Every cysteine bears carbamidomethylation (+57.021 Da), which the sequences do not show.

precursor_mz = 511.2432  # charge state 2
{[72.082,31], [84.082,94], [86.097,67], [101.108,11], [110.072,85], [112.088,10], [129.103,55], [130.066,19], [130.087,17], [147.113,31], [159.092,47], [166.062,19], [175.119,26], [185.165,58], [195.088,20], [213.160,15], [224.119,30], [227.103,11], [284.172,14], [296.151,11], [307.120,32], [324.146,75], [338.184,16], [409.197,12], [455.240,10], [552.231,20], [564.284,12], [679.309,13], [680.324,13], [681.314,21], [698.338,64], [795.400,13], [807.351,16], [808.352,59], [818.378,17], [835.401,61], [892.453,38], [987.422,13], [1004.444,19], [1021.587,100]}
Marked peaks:
y1 +K 147.113
y2 +H 284.172
y4 +GN 455.240
y6 +GW 698.338
y7 +H 835.401
b2 +WH 324.146
y1-H2O 129.103
y1-NH3 130.087
y6-NH3 681.314
y7-NH3 818.378
a2 296.151
imm(K-NH3) 84.082
imm(K) 101.108
imm(H) 110.072
imm(W) 159.092
Top hit: WHGWGNHK
Confidence: 99%
Alternative assignments: n/a
Modifications: none; Chemical formula: C48H60N16O10; Bonds covered: 5 of 7; Species: Streptomyces rimosus; Measured neutral mass: 1020.472 Da

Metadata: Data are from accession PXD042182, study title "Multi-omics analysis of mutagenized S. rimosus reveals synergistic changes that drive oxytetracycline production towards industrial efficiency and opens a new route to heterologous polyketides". Organism(s): Streptomyces rimosus subsp. rimosus. The sample: material: cells. The protease used was trypsin. Run on Q Exactive HF. The peak lists were processed by MaxQuant, which moves fragments of known charge to their 1+ m/z.